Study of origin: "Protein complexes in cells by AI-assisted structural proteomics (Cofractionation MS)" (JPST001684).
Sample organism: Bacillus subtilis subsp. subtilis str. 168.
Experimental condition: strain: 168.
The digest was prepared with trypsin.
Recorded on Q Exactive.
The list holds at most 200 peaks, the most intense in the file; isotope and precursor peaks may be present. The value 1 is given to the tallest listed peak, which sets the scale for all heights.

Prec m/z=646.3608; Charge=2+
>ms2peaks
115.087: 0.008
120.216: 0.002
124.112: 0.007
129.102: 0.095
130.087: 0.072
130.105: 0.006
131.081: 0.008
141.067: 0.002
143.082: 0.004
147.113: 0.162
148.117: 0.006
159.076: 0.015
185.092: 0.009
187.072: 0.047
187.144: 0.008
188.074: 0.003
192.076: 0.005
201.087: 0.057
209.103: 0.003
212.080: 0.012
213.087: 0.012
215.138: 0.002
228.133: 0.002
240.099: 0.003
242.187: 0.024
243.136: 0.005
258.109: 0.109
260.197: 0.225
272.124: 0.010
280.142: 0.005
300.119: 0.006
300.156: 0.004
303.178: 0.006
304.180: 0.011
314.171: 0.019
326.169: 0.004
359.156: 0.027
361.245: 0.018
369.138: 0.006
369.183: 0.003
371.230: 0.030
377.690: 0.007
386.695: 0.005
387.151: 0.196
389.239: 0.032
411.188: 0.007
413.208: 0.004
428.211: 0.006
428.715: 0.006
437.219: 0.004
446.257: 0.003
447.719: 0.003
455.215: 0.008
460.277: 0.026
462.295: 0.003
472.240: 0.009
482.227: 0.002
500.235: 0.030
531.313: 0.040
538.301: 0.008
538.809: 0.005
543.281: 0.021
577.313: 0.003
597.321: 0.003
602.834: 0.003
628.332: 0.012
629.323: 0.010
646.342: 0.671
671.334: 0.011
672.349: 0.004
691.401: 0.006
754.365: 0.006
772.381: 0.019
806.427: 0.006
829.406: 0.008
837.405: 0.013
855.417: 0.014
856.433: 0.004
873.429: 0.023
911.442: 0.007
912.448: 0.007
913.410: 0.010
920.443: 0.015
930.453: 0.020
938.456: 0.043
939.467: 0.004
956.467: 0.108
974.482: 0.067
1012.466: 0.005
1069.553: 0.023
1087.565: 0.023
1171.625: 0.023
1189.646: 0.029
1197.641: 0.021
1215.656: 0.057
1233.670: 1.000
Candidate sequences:
#1 EIGEELFITIK (confidence 0.90)
Modified residues: none | Elemental formula: C60H98N12O19 | Monoisotopic mass: 1290.7071 Da | Precursor mass error: -0.1 ppm | Share of listed intensity explained: 17% | From protein: Transcriptional regulatory protein LiaR (liaR, O32197) | Position in protein: 169-179 | Neutral mass: 1290.707 Da
Peak identities:
m/z 147.11: y(1)
m/z 260.20: y(2)
m/z 361.25: y(3)
m/z 243.14: b(2)
m/z 300.16: b(3)
m/z 671.33: b(6)
m/z 129.10: y(1)-H2O
m/z 130.09: y(1)-NH3
m/z 242.19: y(2)-H2O
m/z 411.19: b(4)-H2O
m/z 215.14: a(2)
m/z 130.11: y(1)-H2O iso1
m/z 148.12: y(1) iso1